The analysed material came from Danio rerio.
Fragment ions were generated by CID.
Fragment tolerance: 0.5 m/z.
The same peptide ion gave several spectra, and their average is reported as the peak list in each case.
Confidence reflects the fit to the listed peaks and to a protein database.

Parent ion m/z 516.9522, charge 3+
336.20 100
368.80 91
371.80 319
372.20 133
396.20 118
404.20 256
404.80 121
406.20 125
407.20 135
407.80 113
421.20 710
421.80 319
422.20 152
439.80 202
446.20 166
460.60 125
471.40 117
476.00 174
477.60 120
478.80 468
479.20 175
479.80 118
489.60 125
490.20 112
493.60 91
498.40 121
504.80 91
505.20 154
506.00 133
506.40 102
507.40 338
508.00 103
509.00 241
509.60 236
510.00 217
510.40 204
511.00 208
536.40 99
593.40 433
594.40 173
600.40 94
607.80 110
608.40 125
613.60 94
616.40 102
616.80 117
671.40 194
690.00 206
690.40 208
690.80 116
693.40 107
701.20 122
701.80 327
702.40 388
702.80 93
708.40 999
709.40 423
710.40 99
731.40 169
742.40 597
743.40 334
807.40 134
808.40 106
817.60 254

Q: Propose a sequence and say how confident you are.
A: KGIFPGAAVDGEFIK
Conf.: 0.99

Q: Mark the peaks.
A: 407.20 [y3], 536.40 [y4], 593.40 [y5], 708.40 [y6], 807.40 [y7], 404.20 [y7^2], 439.80 [y8^2], 446.20 [b4], 600.40 [b6], 671.40 [b7], 336.20 [b7^2], 742.40 [b8], 371.80 [b8^2], 421.20 [b9^2], 478.80 [b10^2], 507.40 [b11^2], 701.80 [b14^2], 594.40 [y5+i], 709.40 [y6+i], 743.40 [b8+i]

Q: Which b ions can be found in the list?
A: b4, b6, b7, b8, b9, b10, b11 and b14.